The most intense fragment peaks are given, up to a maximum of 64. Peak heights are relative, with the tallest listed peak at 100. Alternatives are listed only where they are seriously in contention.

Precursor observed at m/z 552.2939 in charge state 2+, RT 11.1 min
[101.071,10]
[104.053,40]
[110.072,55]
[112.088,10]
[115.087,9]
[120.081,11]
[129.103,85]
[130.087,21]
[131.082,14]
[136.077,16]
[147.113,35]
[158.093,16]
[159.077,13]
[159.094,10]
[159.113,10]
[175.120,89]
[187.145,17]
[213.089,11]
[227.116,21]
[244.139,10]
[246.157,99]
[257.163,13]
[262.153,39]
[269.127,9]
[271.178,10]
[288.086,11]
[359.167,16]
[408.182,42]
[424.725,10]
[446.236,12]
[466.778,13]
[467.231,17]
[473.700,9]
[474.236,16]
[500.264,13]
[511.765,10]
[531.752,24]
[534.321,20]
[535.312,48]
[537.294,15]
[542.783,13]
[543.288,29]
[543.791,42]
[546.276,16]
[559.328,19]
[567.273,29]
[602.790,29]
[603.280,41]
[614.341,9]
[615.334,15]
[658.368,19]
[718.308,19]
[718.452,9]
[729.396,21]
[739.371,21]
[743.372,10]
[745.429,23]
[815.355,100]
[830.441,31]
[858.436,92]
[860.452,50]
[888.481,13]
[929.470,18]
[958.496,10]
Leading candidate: SRDSVLAEAR
Confidence: 90%
Modifications: none; Calculated mass: 1102.5731 Da; Share of listed intensity explained: 38%; Cleavages seen: 7 of 9; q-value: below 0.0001; Protein match: Radical SAM domain protein (DVU_2413, Q729D8); Position in protein: 347-356; Neutral mass: 1102.573 Da; Residues the ladder does not order: S1-R2, S4-V5
Fragment ions: 112.088 imm(R-NH3) | 158.093 y1-NH3 | 175.120 y1 | 227.116 b2-NH3 | 244.139 b2 | 246.157 y2 | 359.167 b3 | 446.236 y4 | 500.264 y9-NH3(2+) | 543.288 precursor-H2O(2+) | 543.791 precursor-NH3(2+) | 559.328 y5 | 729.396 b7 | 745.429 y7 | 830.441 a8 | 858.436 b8 | 860.452 y8 | 929.470 b9

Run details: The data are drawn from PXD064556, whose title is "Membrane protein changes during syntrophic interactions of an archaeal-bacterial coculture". Organisms in this study: Nitratidesulfovibrio vulgaris str. Hildenborough and Methanococcus maripaludis S2. Sample conditions: material: whole cells; medium: CCMA medium, anaerobic, 37 °C; time: stationary phase. Protein digestion was performed with trypsin. Mass spectrometer: Orbitrap Exploris 480. Fragmentation method: HCD.